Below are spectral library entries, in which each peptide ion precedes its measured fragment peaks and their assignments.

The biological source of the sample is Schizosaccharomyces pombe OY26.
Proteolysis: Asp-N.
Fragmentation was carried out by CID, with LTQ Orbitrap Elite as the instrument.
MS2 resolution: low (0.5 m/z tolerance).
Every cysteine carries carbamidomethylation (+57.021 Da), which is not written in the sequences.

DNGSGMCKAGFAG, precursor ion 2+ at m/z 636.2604
408.2 <4>
469.2 <3>
470.3 <3>
503.7 <3>
513.0 <4>
521.9 <6>
525.5 <3>
529.3 <3>
530.9 <3>
536.2 <3>
539.9 <2>
545.8 <12>
549.3 <4>
550.3 <6> "y6"
554.5 <12>
558.9 <3>
560.9 <4>
561.8 <3>
563.3 <8>
564.3 <4>
567.5 <7>
569.7 <3>
572.3 <3>
574.1 <3>
576.4 <5>
577.9 <3>
581.3 <10>
583.0 <5>
584.8 <8>
586.1 <3>
586.9 <2>
590.2 <35>
594.0 <5>
595.6 <5>
598.9 <16> "b12 2+"
601.0 <6>
602.2 <3>
604.7 <11>
607.2 <8>
609.5 <5>
679.4 <3>
682.4 <3>
690.3 <2>
702.4 <7>
703.8 <5>
705.2 <3> "b7-NH3"
710.3 <14> "y7"
711.5 <4> "y7 M+1"
722.8 <4>
728.2 <100>
729.4 <2>
744.1 <10>
748.0 <37>
787.0 <5>
803.5 <5>
841.2 <4>
898.3 <8> "y9"
899.3 <3> "y9 M+1"
909.9 <12>
921.2 <3> "b9"
985.4 <3> "y10"
986.5 <2>
1042.3 <3> "y11"
1125.3 <4> "b11"
Estimated confidence: high

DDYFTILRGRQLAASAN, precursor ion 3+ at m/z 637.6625
564.1 <8>
574.1 <10>
578.7 <7>
596.4 <8>
598.5 <7>
600.3 <7>
601.4 <15>
604.5 <7>
609.1 <12>
610.4 <8>
657.4 <8>
673.6 <13>
674.9 <12>
678.1 <16>
679.4 <9>
682.2 <7>
683.2 <8>
685.8 <7>
687.4 <24>
693.6 <8>
695.2 <8>
696.7 <23>
700.1 <14>
702.0 <9>
703.8 <13>
706.3 <9>
707.7 <10>
709.5 <7>
714.0 <11>
716.4 <7>
717.4 <10>
718.1 <13>
719.7 <14>
720.6 <8>
721.4 <65>
722.6 <13>
723.5 <9>
729.6 <10>
732.9 <7>
740.5 <15>
743.3 <9>
744.4 <7>
750.8 <22>
754.6 <12>
755.4 <7>
759.8 <20>
767.0 <8>
775.0 <7>
775.6 <18> "b13 2+"
785.5 <8>
800.5 <10>
811.1 <41> "b14 2+"
816.4 <9>
829.5 <7>
832.5 <8>
841.1 <13> "y15 2+"
845.7 <10>
850.4 <7> "b7-H2O"
853.5 <7>
854.6 <26> "b15 2+"
858.4 <41>
881.2 <11>
890.1 <100> "b16 2+"
899.0 <11>
Estimated confidence: high

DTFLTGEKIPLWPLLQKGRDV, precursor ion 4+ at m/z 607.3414
217.0 <1>
346.1 <6> "b3-H2O"
364.1 <3> "b3"
428.3 <2>
446.8 <5> "b8 2+"
474.8 <83> "y12 3+"
475.7 <3>
477.1 <3> "b4"
480.6 <3>
489.6 <5>
494.3 <3>
503.3 <3> "b9 2+"
504.1 <2>
512.4 <2>
513.3 <9> "y9 2+"
514.0 <3>
518.3 <1>
535.4 <4>
543.2 <2>
548.1 <2>
549.0 <9> "y14-H2O 3+"
553.8 <2>
555.2 <4>
560.2 <3> "b5-H2O"
571.1 <3>
574.3 <3> "y5"
575.5 <2>
578.3 <5> "b5"
579.3 <2> "b5 M+1"
617.3 <9> "b6-H2O or y16 3+"
644.8 <2>
650.9 <78> "y17 3+"
663.1 <6> "y11 2+"
680.7 <1>
682.5 <4>
683.5 <2>
687.8 <1>
688.7 <47> "y18 3+"
691.1 <2>
692.8 <2>
693.7 <4>
701.5 <2> "b12 2+"
702.4 <2>
703.1 <2>
704.4 <2>
708.7 <3>
711.6 <100> "y12 2+"
712.7 <7>
731.9 <7>
737.7 <81> "y19 3+"
738.9 <2>
746.4 <2>
764.2 <2> "b7"
768.2 <2> "y13 2+"
769.1 <2>
791.4 <2>
845.0 <2>
877.7 <1>
892.4 <9> "b8"
893.4 <4> "b8 M+1"
987.5 <2> "b9-H2O"
1005.5 <11> "b9"
1006.5 <5> "b9 M+1"
1025.5 <2> "y9"
Estimated confidence: high

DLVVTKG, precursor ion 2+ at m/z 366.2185
129.2 <10>
132.0 <7>
159.1 <7>
187.1 <11>
197.0 <10>
201.1 <56> "a2"
225.1 <15>
229.1 <55> "b2"
230.1 <7>
233.1 <11>
235.0 <5>
243.1 <6>
245.2 <6>
252.1 <9>
254.0 <5>
266.9 <5>
279.0 <5>
282.2 <13>
283.2 <10>
287.0 <5>
291.7 <5>
302.2 <5>
303.2 <7>
304.0 <8>
305.0 <27> "y3"
306.1 <6>
307.0 <7>
308.1 <8>
309.0 <5>
310.1 <10> "b3-H2O"
319.9 <15>
321.1 <8>
322.0 <5>
323.0 <8>
323.9 <5>
325.1 <54>
326.1 <6>
327.1 <5>
327.7 <6>
328.4 <85> "b3"
329.9 <20>
331.0 <11>
332.1 <8>
333.3 <11>
334.2 <19>
339.1 <18>
361.2 <5>
404.3 <96> "y4"
405.3 <9> "y4 M+1"
405.9 <10>
410.1 <5>
425.7 <6>
427.4 <13> "b4"
428.1 <10>
442.2 <5>
458.7 <11>
471.1 <12>
481.4 <5>
489.3 <25>
497.3 <5>
503.4 <100> "y5"
504.3 <10> "y5 M+1"
544.4 <25>
582.2 <18>
Estimated confidence: high

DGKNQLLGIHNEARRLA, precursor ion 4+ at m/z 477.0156
293.8 <19> "y5 2+"
295.3 <2>
297.0 <2>
306.0 <9>
311.6 <3>
314.8 <16>
320.1 <3>
323.1 <5>
328.6 <4>
329.6 <2>
340.4 <2>
360.4 <4>
362.6 <3>
371.3 <2>
376.8 <2>
379.5 <4>
385.2 <2>
415.3 <3>
417.3 <16> "y11 3+"
418.3 <2>
434.2 <3>
444.1 <4>
445.2 <2>
448.7 <24>
451.9 <2>
483.8 <13> "y8 2+"
484.5 <3>
508.3 <1>
518.5 <3>
524.8 <2>
525.6 <2>
526.3 <2>
530.3 <3>
535.2 <1>
536.1 <3>
538.3 <5>
540.3 <8> "y9 2+"
541.2 <3>
543.2 <12> "b5"
544.1 <3> "b5 M+1"
547.8 <2>
549.9 <2>
551.1 <2>
560.3 <2>
568.9 <100> "y10 2+"
569.6 <53>
570.6 <2>
571.4 <1>
578.4 <2>
592.1 <2>
597.3 <3>
617.7 <2>
625.4 <51> "y11 2+"
626.1 <30>
630.6 <2>
638.2 <3>
639.3 <3>
651.8 <2>
656.3 <15> "b6"
657.3 <4> "b6 M+1"
660.4 <9> "b12 2+"
661.1 <2>
682.5 <4>
826.5 <2>
Estimated confidence: high